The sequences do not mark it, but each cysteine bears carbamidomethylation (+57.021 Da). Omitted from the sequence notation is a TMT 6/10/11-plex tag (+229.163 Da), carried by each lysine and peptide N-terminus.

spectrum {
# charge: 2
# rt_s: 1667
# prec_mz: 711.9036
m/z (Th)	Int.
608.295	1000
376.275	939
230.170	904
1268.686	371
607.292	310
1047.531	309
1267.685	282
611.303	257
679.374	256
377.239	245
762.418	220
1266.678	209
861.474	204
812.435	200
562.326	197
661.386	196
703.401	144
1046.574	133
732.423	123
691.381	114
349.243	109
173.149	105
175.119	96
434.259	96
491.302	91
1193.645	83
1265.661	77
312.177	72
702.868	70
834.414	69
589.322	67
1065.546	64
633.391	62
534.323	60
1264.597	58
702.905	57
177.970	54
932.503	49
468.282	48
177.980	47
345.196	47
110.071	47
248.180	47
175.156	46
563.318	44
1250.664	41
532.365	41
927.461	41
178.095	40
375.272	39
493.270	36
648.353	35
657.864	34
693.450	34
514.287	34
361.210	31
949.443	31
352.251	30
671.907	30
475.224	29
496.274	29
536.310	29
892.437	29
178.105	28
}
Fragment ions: y1+ +K 376.275; y2+ +D 491.302; y4+ +EA 691.381; y5+ +A 762.418; y8+ +GQV 1046.574; b1+ +F 377.239; b2+ +G 434.259; b4+ +QV 661.386; b5+ +A 732.423; b6+ +E 861.474; b7+ +A 932.503; b8+ +D 1047.531; a1+ 349.243; a3+ 534.323; a4+ 633.391; tag ion 230.170
Candidate peptides:
  FGQVAEADK (near certain, 99%)
Precursor error: +0.4 ppm
Explained intensity: 43%
Bonds covered: 7 of 8
Neutral mass: 1421.793 Da
Order not fixed by the main ion series: Q3-V4

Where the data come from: Biological source: Oceanidesulfovibrio marinus. Sample conditions: run type: fraction series; strain: CS1; material: cells. Digestion enzyme: trypsin. MS instrument: Q Exactive Plus | fragmentation: HCD.